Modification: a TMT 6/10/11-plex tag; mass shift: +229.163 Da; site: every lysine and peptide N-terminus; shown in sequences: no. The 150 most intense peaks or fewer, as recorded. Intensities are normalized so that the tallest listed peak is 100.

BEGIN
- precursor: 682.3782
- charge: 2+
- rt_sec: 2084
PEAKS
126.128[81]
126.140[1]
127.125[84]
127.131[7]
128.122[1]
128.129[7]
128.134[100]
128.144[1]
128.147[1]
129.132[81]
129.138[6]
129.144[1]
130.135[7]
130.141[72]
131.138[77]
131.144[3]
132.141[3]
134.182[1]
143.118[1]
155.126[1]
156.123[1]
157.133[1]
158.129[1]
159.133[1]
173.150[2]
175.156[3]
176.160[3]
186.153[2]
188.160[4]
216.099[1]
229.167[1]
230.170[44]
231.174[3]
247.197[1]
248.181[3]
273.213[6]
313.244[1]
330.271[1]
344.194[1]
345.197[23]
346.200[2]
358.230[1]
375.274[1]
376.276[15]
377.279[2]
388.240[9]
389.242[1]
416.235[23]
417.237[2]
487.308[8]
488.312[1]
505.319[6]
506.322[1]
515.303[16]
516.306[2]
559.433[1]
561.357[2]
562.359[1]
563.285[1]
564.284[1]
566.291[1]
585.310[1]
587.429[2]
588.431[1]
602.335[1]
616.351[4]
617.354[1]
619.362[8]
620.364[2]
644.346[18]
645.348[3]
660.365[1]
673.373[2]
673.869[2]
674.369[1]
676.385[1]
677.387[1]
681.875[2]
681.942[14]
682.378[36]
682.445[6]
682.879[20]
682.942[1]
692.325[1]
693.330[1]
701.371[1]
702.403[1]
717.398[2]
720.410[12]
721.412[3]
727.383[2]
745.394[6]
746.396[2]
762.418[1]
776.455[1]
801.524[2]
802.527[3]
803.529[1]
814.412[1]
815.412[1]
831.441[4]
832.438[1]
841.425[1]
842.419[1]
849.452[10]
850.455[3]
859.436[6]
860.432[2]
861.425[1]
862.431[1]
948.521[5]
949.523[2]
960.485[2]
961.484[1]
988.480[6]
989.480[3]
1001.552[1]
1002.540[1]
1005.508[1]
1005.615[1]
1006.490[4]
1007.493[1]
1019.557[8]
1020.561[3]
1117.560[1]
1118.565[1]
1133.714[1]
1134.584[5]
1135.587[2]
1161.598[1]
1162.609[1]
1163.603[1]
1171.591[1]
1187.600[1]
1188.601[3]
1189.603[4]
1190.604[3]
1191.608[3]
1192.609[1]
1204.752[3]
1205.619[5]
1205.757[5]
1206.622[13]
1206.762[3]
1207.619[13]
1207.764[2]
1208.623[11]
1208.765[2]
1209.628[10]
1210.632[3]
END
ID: DAVETNEK
Probability correct: 99%
Modifications: only the fixed ones | Elemental formula: C52[13C]8H100N12[15N]2O21 | Theoretical neutral mass: 1362.7397 Da | Error: +1.6 ppm | Cleavages seen: 7 of 7 | Protein: TATA-binding protein-associated factor 172 (BTAF1, O14981) | Position in protein: 226-233
Fragment matches: 126.128 (tag reporter), 127.125 (tag reporter), 127.131 (tag reporter), 128.122 (tag reporter), 128.129 (tag reporter), 128.134 (tag reporter), 129.132 (tag reporter), 129.138 (tag reporter), 129.144 (tag reporter), 130.135 (tag reporter), 130.141 (tag reporter), 131.138 (tag reporter), 131.144 (tag reporter), 132.141 (tag reporter iso1), 216.099 (TN internal), 230.170 (tag ion), 231.174 (tag ion iso1), 345.197 (b1), 346.200 (b1 iso1), 376.276 (y1), 377.279 (y1 iso1), 388.240 (a2), 389.242 (a2 iso1), 416.235 (b2), 417.237 (b2 iso1), 487.308 (a3), 488.312 (a3 iso1), 505.319 (y2), 506.322 (y2 iso1), 515.303 (b3), 516.306 (b3 iso1), 602.335 (y3-NH3), 616.351 (a4), 617.354 (a4 iso1), 619.362 (y3), 620.364 (y3 iso1), 644.346 (b4), 645.348 (b4 iso1), 673.373 (prec-H2O++), 673.869 (prec-NH3++), 674.369 (prec-NH3++ iso1), 682.378 (prec++), 682.879 (prec++ iso1), 702.403 (y4-H2O), 717.398 (a5), 720.410 (y4), 721.412 (y4 iso1), 727.383 (b5-H2O), 745.394 (b5), 746.396 (b5 iso1), 831.441 (y5-H2O), 832.438 (y5-H2O iso1), 841.425 (b6-H2O), 849.452 (y5), 850.455 (y5 iso1), 859.436 (b6), 860.432 (b6 iso1), 948.521 (y6), 949.523 (y6 iso1), 960.485 (a7), 961.484 (a7 iso1), 988.480 (b7), 989.480 (b7 iso1), 1001.552 (y7-H2O), 1002.540 (y7-NH3), 1019.557 (y7), 1020.561 (y7 iso1)

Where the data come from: The sample was sourced from Homo sapiens. The study asks how homozygous knockout of HBB in the human erythroid progenitor cell line HUDEP2 leads to up-regulation of HBG1/2 (fetal globin). Wild-type and HBB-knockout cells (three biological replicates each) were compared by ATAC-seq, RNA-seq, TMT-labelled proteomics and TiO2-enriched phosphoproteomics. The sample: strain: HUDEP2; material: cells; mixed conditions: wild type and HBB knockout. Digested with trypsin. The instrument in this experiment was LTQ Orbitrap; ions were fragmented by HCD.